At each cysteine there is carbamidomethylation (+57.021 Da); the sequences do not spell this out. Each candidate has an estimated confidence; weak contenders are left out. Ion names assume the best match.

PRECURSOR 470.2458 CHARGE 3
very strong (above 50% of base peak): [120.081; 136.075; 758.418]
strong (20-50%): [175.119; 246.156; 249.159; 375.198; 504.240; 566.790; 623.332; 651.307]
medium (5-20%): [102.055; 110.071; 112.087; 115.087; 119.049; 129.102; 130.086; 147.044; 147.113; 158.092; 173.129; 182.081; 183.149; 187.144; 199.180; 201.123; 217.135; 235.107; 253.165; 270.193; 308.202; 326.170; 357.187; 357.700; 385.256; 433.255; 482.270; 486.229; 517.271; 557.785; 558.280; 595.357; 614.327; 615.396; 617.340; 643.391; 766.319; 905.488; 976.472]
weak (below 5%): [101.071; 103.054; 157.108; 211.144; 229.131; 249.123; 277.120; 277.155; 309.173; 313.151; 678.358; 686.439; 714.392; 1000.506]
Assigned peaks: {"y1": 175.119, "y2": 246.156, "y3": 375.198, "y4": 504.240, "y5": 651.307, "y8": 976.472, "y9++": 566.790, "y10++": 623.332, "b2": 277.155, "b3": 433.255, "b5": 643.391, "b6": 758.418, "b7": 905.488, "y1-H2O": 157.108, "y1-NH3": 158.092, "y2-NH3": 229.131, "y3-H2O": 357.187, "y4-H2O": 486.229, "y9-H2O++": 557.785, "y9-NH3++": 558.280, "y10-H2O++": 614.327, "a2": 249.159, "a5": 615.396, "PL-CO internal": 183.149, "PL internal": 211.144, "FE-CO internal": 249.123, "LR internal": 270.193, "FE internal": 277.120, "PLD internal": 326.170, "RPLD internal": 482.270, "immonium E": 102.055, "immonium R-NH3": 112.087, "immonium F": 120.081, "immonium Y": 136.075}
Ranking:
  YLRPLDFEEAR, very high, 99%
Elemental formula: C64H97N17O19
Monoisotopic mass: 1407.7147 Da
Precursor mass error: +0.6 ppm
Explained intensity: 76%
Backbone bonds with an ion: 9 of 10
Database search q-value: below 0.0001
Species: Mus musculus
Precursor neutral mass: 1407.716 Da
Order not fixed by the main ion series: P4-L5

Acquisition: Organism of origin: Mus musculus. Digestion protease: trypsin. Acquisition details: instrument Q Exactive Plus, fragmentation HCD.